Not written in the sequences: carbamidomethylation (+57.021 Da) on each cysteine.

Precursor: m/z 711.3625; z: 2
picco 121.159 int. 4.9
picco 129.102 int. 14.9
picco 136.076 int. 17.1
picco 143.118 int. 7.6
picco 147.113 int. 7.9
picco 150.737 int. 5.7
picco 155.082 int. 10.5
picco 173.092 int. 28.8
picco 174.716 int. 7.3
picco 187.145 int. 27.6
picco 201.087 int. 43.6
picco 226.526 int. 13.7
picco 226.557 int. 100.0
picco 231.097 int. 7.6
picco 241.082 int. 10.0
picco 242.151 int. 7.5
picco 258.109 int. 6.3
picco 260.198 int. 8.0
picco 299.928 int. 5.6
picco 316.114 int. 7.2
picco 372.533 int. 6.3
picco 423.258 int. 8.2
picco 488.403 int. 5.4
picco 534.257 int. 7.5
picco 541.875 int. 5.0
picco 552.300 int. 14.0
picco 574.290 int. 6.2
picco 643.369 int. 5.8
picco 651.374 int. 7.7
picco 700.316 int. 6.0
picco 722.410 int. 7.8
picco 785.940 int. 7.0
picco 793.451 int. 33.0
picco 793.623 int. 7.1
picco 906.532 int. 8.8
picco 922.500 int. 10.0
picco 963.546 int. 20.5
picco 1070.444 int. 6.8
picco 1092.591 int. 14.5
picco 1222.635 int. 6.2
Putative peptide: AEEEGIAAVEYIK
Certainty: near certain, 99%
Modified residues: none | Molecular formula: C63H100N14O23 | Calculated mass: 1420.7086 Da | Matched intensity: 48% | Bond coverage: 11 of 12 | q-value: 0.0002
Peak labels: 147.113 y1; 260.198 y2; 423.258 y3; 552.300 y4; 651.374 y5; 722.410 y6; 793.451 y7; 906.532 y8; 963.546 y9; 1092.591 y10; 201.087 b2; 700.316 b7; 129.102 y1-H2O; 173.092 a2; 242.151 internal-GIA; 316.114 internal-EEG; 136.076 imm Y

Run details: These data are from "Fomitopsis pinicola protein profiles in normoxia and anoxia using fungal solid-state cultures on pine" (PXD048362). Species of origin: Fomitopsis pinicola. The enzyme used for digestion was trypsin. Data acquired on Orbitrap Exploris 480.